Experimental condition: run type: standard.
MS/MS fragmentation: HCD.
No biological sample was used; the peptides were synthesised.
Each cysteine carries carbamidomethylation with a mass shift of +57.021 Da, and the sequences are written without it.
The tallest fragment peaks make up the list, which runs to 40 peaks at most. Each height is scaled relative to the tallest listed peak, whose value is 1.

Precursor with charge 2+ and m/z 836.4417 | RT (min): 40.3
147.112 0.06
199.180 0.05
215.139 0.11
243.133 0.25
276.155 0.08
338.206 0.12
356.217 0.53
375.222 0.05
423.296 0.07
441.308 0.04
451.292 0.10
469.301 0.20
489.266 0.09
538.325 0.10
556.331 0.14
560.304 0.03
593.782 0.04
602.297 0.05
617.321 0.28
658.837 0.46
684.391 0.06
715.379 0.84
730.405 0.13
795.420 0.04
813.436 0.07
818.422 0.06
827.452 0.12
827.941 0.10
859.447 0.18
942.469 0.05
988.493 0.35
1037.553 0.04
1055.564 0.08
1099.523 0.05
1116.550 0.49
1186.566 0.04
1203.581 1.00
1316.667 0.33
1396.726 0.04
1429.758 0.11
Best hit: EILISQEEIGANVEK (confidence 99%)
PTMs: none
Theoretical neutral mass: 1670.8727 Da
Precursor error: -2.3 ppm
Bond coverage: 13 of 14
Measured neutral mass: 1670.869 Da
What each peak is: 1203.581 [y11]; 715.379 [y13++]; 356.217 [b3]; 1116.550 [y10]; 658.837 [y12++]; 988.493 [y9]; 1316.667 [y12]; 617.321 [y6]; 243.133 [b2]; 469.301 [b4]; 859.447 [y8]; 556.331 [b5]; 730.405 [y7]; 338.206 [b3-H2O]; 1429.758 [y13]; 215.139 [a2]; 538.325 [b5-H2O]; 451.292 [b4-H2O]; 489.266 [y4]; 1055.564 [b9]; 276.155 [y2]; 813.436 [b7]; 684.391 [b6]; 147.112 [y1]; 1099.523 [y10-NH3]; 942.469 [b8]; 375.222 [y3]; 602.297 [y11++]; 1396.726 [b13]; 441.308 [a4]; 1186.566 [y11-NH3]; 593.782 [y11-NH3++]; 1037.553 [b9-H2O]; 795.420 [b7-H2O]; 560.304 [y5]